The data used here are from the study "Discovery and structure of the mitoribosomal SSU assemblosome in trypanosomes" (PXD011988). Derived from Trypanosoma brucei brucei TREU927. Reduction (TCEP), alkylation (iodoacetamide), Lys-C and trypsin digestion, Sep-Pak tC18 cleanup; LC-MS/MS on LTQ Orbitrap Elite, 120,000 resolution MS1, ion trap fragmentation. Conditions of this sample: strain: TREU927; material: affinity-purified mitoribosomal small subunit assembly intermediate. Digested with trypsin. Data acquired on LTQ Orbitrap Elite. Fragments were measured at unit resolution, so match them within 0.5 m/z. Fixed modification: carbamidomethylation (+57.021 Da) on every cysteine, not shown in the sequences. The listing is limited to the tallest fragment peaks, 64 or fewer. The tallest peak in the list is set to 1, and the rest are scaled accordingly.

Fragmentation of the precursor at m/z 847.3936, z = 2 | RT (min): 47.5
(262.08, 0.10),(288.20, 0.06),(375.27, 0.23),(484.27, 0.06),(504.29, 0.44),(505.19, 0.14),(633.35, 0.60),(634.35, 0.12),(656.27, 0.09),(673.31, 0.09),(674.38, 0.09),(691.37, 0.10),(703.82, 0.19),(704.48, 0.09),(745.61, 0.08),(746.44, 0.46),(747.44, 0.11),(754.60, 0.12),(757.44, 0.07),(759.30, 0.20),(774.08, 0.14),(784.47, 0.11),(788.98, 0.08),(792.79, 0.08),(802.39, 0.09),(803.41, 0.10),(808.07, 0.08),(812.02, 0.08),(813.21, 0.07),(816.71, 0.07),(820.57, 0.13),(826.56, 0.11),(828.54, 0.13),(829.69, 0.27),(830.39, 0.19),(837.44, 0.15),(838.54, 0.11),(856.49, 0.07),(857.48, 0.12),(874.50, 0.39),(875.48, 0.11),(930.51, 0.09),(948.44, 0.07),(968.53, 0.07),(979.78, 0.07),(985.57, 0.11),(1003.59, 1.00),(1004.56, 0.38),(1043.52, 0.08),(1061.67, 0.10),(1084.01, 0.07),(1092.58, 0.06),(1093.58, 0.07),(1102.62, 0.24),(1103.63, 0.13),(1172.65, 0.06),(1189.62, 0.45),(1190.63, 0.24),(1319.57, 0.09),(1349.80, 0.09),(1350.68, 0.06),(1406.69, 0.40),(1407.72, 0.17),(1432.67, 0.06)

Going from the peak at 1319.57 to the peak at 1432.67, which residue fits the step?
The spacing of 113.10 matches leucine or isoleucine (L/I), whose residue mass is 113.08.

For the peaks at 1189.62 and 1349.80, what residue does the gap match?
The two peaks differ by 160.18; this matches cysteine (C) with carbamidomethylation, residue mass 160.03.

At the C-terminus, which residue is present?
R = arginine.

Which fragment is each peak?
m/z 262.08: y2
m/z 375.27: y3
m/z 504.29: y4
m/z 633.35: y5
m/z 746.44: y6
m/z 874.50: y7
m/z 1003.59: y8
m/z 1102.62: y9
m/z 1189.62: y10
m/z 1349.80: y11
m/z 1406.69: y12
m/z 703.82: y12^2+
m/z 754.60: y13^2+
m/z 288.20: b2
m/z 505.19: b4
m/z 691.37: b6
m/z 948.44: b8
m/z 1319.57: b11
m/z 1432.67: b12
m/z 856.49: y7-H2O
m/z 857.48: y7-NH3
m/z 985.57: y8-H2O
m/z 745.61: y13-H2O^2+
m/z 673.31: b6-H2O
m/z 802.39: b7-H2O
m/z 1043.52: b9-H2O
m/z 634.35: y5 iso1
m/z 747.44: y6 iso1
m/z 875.48: y7 iso1
m/z 1004.56: y8 iso1
m/z 1103.63: y9 iso1
m/z 1350.68: y11 iso1
m/z 1407.72: y12 iso1

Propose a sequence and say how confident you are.
WTGCSVEQLEELSR [99%]

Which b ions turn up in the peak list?
b2, b4, b6, b8, b11 and b12.

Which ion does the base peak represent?
mz=1003.59; ion=y8; description=the last 8 residues (EQLEELSR), charge 1+

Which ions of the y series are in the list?
y2, y3, y4, y5, y6, y7, y8, y9, y10, y11, y12 and y13.